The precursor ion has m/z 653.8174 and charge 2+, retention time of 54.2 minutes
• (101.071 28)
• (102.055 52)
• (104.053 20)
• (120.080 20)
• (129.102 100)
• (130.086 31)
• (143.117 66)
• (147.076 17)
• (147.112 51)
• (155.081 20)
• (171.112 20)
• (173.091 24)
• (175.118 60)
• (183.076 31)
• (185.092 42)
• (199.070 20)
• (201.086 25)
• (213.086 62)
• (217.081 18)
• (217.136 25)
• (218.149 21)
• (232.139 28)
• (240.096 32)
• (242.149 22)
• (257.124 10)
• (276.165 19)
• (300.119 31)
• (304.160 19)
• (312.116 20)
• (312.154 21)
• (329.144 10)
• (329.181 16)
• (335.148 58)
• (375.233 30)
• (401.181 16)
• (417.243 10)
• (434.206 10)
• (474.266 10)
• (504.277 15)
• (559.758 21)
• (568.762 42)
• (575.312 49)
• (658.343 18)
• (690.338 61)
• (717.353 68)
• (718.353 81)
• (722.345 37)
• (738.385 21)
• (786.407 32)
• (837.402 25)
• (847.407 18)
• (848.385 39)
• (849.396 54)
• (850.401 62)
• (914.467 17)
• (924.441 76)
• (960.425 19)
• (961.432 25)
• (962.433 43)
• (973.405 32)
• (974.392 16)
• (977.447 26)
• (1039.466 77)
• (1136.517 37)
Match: AVPDSFSEQQAK (confidence 99%)
Chemical formula: C56H87N15O21; Matched intensity: 38%; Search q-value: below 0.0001
Assignments:
imm. Q: 101.071
imm. E: 102.055
imm. F: 120.080
y1-18: 129.102
y1-17: 130.086
a2: 143.117
y1: 147.112
b2: 171.112
y2: 218.149
int PDS: 300.119
int VPD: 312.154
y3-17: 329.181
y4: 474.266
y10-18(2+): 559.758
y10(2+): 568.762
y6: 690.338
y7: 837.402
y8: 924.441
y9: 1039.466
y10: 1136.517

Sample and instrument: Organisms in this study: Macaca mulatta and Rattus norvegicus. Sample details: material: dorsolateral prefrontal cortex; time: 19.5 years of age; age group: aged, low tau phosphorylation; extract: heat-stable fraction, total lysate (unenriched). The protease used was trypsin. These spectra were measured on Q Exactive.